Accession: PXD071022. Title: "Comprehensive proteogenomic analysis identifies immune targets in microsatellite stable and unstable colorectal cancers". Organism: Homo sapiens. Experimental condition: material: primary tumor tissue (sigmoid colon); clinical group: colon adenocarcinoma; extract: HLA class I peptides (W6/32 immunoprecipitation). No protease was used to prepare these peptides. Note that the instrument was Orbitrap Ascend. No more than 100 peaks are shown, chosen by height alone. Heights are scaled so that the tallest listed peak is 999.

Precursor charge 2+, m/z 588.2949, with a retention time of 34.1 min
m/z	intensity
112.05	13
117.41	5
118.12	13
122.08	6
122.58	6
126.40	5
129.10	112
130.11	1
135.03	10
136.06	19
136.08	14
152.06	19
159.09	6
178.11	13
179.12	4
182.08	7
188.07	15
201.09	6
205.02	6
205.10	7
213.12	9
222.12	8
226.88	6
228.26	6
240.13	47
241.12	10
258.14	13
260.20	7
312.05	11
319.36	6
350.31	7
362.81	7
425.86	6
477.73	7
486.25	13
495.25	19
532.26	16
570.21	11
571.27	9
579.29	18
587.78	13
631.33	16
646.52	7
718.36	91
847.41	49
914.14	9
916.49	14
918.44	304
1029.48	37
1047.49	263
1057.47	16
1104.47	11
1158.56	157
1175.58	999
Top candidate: KEAESVRNGW
Match confidence: 99%
Runners-up: none
PTMs: none | Chemical formula: C50H78N16O17 | Theoretical neutral mass: 1174.5731 Da | Cleavages seen: 7 of 9 | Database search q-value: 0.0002 | Taxon: Homo sapiens | Order not fixed by the main ion series: R7-G9
Peak identities:
y1	205.10
y4	532.26
y5	631.33
y6	718.36
y7	847.41
y8	918.44
y9	1047.49
b2	258.14
b9^2	486.25
y9-H2O	1029.48
b2-H2O	240.13
b2-NH3	241.12
b9-NH3^2	477.73
precursor-H2O^2	579.29
precursor	1175.58
imm(W)	159.09